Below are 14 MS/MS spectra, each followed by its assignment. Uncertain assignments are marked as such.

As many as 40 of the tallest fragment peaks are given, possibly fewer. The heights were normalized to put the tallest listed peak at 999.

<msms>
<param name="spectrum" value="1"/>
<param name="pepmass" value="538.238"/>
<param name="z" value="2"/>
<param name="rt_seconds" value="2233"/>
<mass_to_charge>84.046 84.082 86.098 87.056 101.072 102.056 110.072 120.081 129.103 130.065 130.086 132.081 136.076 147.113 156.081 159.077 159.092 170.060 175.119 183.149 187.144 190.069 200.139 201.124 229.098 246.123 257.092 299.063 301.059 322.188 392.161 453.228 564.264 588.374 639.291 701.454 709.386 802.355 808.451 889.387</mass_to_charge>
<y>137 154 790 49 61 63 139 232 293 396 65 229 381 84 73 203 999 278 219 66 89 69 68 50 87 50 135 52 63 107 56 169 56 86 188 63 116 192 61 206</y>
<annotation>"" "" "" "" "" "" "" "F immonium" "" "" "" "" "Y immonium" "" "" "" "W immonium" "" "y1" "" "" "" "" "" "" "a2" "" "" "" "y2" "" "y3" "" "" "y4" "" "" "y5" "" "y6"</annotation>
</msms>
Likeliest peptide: WSYE[+57.0215]MFR
Confidence: likely, 75%

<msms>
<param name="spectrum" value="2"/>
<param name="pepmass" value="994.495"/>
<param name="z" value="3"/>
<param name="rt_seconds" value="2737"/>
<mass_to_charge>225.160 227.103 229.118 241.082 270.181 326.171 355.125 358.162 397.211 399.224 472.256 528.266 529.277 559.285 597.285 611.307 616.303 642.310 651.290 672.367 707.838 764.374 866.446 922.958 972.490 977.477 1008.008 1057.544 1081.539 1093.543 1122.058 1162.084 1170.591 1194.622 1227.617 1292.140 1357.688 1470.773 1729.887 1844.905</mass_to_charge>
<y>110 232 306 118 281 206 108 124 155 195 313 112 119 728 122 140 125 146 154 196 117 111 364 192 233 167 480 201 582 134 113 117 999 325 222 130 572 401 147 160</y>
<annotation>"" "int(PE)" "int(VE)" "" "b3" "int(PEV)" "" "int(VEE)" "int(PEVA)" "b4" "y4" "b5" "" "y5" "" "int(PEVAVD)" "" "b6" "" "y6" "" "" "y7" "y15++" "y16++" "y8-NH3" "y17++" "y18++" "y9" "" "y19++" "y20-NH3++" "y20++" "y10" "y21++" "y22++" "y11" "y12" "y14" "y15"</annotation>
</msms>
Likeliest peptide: GLVEENPEVAVDC[+57.0215]VIYLSQH[+57.0215]ISPAER
Confidence: likely, 75%

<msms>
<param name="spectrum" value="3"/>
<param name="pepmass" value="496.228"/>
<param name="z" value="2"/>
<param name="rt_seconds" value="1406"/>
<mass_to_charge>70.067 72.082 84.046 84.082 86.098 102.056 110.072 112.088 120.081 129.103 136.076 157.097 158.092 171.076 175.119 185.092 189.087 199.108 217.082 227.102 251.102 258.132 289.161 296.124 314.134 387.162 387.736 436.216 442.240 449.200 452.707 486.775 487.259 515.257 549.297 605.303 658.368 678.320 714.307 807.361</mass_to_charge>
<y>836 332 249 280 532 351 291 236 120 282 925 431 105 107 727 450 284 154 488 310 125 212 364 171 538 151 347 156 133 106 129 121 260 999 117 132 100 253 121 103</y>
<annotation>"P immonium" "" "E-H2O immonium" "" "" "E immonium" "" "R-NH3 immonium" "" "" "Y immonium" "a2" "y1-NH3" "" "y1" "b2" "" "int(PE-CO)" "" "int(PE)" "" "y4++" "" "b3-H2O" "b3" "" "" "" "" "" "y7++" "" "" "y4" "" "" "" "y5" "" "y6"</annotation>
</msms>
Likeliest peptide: SPEYPE[+57.0215]GR
Confidence: possible, 55%

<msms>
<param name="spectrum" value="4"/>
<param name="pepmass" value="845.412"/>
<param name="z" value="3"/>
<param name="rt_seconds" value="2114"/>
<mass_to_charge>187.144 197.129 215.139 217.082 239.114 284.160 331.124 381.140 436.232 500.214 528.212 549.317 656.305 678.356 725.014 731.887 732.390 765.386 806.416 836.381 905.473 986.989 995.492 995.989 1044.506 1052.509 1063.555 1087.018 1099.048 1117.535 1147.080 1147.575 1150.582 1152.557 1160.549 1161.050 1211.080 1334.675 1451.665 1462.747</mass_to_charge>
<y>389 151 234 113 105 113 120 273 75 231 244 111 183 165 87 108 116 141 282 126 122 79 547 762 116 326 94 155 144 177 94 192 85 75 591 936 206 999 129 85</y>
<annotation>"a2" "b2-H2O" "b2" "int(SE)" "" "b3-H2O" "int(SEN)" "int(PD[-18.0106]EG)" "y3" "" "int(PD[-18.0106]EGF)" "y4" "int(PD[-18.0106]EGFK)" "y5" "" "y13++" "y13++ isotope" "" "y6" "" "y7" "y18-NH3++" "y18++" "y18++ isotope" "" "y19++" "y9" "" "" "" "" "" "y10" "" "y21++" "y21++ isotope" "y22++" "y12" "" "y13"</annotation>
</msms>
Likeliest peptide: ITSENPD[-18.0106]EGFKPSSGTVQELNFR
Confidence: likely, 75%
Lower-ranked matches: ITSENPDE[-18.0106]GFKPSSGTVQELNFR, unlikely, 10%
Localization is not certain.

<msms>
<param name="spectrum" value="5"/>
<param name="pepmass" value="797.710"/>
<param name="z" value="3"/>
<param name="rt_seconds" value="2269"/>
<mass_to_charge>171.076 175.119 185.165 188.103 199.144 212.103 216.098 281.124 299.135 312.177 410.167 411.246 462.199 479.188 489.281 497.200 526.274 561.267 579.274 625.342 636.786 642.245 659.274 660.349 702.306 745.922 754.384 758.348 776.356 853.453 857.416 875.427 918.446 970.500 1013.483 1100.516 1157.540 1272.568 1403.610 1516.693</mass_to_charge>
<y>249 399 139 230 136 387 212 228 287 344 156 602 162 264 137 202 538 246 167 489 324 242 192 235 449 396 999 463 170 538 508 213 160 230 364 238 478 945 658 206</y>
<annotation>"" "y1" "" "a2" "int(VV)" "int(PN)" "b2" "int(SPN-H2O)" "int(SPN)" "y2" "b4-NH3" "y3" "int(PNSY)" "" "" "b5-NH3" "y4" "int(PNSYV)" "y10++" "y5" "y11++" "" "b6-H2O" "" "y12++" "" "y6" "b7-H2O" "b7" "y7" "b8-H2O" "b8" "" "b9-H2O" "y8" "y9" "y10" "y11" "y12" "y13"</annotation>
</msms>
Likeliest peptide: QSPNSYVVIMN[+0.9840]GSC[+57.0215]VEVDVHR
Confidence: confident, 99%
Share of listed intensity explained: 87% | Cleavages seen: 15 of 20 | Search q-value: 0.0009

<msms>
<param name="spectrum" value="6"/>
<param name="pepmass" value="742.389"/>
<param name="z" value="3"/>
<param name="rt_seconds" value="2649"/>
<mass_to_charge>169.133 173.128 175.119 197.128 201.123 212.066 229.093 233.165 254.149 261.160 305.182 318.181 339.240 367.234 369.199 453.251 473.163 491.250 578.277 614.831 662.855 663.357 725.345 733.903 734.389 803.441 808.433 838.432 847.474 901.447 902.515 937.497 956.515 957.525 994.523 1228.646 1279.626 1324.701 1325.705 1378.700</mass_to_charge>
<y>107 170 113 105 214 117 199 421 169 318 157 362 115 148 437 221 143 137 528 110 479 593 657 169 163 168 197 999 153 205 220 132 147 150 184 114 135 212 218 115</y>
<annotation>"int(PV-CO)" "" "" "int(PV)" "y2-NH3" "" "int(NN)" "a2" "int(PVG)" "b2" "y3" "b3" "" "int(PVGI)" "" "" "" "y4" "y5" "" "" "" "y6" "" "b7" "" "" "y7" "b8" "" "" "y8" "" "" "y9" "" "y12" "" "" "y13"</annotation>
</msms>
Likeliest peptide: IFGYPVGIVGNNGVLFSE[+57.0215]SAK
Confidence: probable, 90%
Share of listed intensity explained: 56% | Cleavages seen: 12 of 20 | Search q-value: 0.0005

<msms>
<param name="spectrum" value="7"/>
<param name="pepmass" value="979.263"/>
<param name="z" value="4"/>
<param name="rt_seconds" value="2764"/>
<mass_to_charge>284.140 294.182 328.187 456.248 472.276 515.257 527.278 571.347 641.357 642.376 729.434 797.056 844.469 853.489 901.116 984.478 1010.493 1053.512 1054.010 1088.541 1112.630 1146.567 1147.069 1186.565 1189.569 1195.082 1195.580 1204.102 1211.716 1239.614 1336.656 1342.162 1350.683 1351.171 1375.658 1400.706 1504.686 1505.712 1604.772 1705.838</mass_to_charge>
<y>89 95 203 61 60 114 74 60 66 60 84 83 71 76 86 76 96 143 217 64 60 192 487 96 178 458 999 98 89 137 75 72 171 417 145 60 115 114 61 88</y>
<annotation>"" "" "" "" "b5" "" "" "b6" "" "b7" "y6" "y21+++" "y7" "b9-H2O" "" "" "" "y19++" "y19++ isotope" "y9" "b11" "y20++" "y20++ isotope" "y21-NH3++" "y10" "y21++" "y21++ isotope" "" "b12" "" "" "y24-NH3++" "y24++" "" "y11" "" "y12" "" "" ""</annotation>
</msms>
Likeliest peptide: IASTVVAQTLQVPTLPWSGSGLTVEWTEDDLQQGKR at M+3
Confidence: probable, 90%
Share of listed intensity explained: 66% | Cleavages seen: 14 of 35 | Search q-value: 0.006

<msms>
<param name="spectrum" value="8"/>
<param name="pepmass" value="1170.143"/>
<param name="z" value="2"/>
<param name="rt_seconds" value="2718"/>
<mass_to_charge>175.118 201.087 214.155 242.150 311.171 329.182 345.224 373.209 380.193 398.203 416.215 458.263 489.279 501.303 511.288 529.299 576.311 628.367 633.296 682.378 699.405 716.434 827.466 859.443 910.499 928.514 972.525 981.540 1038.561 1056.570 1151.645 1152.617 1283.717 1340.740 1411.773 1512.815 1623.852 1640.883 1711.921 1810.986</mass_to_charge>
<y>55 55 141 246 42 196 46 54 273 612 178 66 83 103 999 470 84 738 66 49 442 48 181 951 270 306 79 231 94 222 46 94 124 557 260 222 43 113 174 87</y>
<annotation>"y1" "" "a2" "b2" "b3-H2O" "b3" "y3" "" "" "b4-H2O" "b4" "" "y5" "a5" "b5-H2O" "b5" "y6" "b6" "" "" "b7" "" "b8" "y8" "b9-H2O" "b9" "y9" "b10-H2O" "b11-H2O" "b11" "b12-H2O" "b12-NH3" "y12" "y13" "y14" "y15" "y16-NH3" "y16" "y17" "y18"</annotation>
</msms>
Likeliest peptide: [+57.0215]-IASSIVAQTAGIPTLPWSGSGLR
Confidence: likely, 75%

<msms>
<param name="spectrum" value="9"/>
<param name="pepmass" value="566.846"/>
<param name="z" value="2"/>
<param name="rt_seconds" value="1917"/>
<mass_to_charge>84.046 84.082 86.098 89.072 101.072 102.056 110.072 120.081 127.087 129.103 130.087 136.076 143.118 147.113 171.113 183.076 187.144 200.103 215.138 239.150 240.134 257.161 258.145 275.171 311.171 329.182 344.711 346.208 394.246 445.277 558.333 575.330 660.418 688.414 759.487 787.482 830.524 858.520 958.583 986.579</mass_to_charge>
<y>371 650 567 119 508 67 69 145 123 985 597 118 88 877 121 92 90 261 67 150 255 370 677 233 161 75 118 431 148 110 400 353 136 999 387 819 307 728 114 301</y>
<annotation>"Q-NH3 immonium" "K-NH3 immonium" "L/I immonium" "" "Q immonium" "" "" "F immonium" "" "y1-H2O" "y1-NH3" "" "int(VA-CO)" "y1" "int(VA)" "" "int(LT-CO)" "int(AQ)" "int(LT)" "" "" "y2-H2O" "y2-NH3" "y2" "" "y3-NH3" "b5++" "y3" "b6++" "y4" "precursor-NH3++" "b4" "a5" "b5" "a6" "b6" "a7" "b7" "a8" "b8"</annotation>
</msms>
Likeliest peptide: [+57.0215]-RLTFLVAQK
Confidence: possible, 55%

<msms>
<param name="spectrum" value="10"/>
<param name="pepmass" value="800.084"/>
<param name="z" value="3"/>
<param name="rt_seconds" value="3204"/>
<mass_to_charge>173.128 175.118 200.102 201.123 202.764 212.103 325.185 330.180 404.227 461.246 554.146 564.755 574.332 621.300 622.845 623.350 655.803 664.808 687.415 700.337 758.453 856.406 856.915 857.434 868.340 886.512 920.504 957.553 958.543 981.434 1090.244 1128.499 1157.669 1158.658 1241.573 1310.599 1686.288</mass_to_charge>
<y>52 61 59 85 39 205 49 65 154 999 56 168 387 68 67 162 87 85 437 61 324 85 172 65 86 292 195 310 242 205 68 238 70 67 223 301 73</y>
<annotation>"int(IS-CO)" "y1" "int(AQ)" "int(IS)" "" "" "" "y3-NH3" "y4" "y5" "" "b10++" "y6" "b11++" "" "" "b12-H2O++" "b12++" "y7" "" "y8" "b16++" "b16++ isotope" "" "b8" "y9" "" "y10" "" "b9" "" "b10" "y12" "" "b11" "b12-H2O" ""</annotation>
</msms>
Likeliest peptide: DGADIH[+57.0215]SDLFISIAQALLGGTAR
Confidence: unlikely, 35%
Lower-ranked matches: D[+57.0215]GADIHSDLFISIAQALLGGTAR, unlikely, 10%; DGAD[+57.0215]IHSDLFISIAQALLGGTAR, unlikely, 10%; DGADIHSD[+57.0215]LFISIAQALLGGTAR, unlikely, 10%
Localization is not certain.

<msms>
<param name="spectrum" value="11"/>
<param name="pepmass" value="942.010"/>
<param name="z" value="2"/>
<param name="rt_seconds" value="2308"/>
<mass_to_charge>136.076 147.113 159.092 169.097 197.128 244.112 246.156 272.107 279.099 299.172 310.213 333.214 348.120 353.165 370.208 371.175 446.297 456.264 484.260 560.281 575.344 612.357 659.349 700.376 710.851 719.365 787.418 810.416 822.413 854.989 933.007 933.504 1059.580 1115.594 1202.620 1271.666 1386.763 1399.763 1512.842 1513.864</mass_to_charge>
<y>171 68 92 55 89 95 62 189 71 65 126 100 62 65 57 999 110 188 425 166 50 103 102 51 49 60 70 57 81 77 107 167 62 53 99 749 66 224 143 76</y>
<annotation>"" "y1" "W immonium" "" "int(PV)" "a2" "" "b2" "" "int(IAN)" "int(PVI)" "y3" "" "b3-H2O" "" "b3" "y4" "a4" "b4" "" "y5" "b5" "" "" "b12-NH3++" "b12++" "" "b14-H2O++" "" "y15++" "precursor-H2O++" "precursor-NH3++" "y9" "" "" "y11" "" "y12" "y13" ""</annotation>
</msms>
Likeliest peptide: [+43.0058]-MPVIKPDIANWELSVK
Confidence: likely, 75%

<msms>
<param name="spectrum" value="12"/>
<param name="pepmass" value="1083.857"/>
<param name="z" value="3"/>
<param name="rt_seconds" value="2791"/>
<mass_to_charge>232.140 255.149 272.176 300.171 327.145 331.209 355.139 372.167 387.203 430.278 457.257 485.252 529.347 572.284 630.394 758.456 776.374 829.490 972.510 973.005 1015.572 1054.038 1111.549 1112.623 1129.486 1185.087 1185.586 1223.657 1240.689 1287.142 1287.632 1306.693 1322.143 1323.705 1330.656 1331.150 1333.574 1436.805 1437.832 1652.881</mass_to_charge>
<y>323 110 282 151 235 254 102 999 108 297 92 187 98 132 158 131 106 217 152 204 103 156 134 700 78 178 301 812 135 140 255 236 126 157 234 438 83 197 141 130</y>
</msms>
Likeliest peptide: no confident match

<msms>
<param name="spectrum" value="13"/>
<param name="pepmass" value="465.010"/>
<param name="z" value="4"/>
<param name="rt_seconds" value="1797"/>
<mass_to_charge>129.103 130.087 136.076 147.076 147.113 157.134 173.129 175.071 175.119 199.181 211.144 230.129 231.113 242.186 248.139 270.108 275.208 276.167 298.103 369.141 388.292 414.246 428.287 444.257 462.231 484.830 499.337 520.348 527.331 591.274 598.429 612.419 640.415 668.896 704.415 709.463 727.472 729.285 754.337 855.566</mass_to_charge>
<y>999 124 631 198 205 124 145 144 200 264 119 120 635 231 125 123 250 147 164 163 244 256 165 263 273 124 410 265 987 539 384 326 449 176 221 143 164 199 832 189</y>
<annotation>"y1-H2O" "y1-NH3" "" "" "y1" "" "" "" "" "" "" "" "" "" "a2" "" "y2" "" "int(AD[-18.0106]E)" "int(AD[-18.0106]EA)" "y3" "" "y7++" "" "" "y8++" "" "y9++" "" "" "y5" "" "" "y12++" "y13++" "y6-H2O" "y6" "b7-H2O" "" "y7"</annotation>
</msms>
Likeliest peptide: QFSSAD[-18.0106]EAALKEPIIKK
Confidence: likely, 80%
Lower-ranked matches: QFSSADE[-18.0106]AALKEPIIKK, unlikely, 10%
Localization is not certain.

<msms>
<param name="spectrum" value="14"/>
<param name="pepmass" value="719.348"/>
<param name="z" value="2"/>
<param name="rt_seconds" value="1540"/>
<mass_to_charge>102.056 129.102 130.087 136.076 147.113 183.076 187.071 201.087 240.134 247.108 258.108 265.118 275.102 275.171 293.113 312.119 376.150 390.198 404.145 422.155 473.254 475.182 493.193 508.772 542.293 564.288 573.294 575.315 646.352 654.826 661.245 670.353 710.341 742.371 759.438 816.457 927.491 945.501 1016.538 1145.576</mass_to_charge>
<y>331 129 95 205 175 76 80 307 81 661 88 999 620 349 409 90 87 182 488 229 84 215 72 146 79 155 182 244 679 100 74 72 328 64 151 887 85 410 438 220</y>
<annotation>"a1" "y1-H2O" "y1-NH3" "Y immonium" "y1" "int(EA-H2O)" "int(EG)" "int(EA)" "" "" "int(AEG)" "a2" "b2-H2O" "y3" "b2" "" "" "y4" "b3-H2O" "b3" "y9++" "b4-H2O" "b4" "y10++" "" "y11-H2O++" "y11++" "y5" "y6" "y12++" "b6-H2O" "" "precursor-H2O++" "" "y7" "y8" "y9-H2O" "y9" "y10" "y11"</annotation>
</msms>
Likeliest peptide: EYEAEGIAK[+57.0215]DGAK
Confidence: likely, 75%

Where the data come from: This one is from Homo sapiens. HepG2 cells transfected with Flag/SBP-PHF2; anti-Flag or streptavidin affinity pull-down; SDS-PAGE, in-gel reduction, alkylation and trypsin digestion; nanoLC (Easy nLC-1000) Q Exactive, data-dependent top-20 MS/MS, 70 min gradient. Experimental condition: strain: HepG2; material: cells; genotype: overexpression of Flag/SBP-tagged PHF2; extract: streptavidin affinity pull-down; treatment: bait: Flag/SBP-PHF2. The sample was digested using trypsin. Acquired on Q Exactive with HCD.